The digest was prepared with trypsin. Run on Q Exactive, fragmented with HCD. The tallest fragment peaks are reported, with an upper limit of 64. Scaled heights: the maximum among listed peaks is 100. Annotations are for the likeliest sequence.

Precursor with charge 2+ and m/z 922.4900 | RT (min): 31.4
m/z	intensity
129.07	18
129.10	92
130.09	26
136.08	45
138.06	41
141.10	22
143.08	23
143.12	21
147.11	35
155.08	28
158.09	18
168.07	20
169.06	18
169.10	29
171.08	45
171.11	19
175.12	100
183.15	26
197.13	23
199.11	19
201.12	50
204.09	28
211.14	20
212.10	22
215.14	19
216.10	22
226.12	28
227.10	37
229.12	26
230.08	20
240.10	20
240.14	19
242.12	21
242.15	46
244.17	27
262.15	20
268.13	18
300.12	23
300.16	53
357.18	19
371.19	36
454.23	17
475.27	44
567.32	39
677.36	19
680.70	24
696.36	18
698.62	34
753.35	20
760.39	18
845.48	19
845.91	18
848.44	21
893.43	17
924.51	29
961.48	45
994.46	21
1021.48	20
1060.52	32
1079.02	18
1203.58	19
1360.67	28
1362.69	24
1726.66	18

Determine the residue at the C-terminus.
Arginine (R).

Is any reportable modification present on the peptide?
No modifications to list.

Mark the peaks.
y1 +R = 175.12 | y4 +TAQ = 475.27 | y7 +LGD = 760.39 | y9 +NS = 961.48 | y13 = 1360.67 | b2 +DL = 229.12 | b3 +A = 300.16 | b4 +A = 371.19 | y1-NH3 = 158.09 | a2 = 201.12 | internal ALG = 242.15 | internal ALGD = 357.18

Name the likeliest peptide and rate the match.
DLAALGDKVNSLGDTAQR [0.99]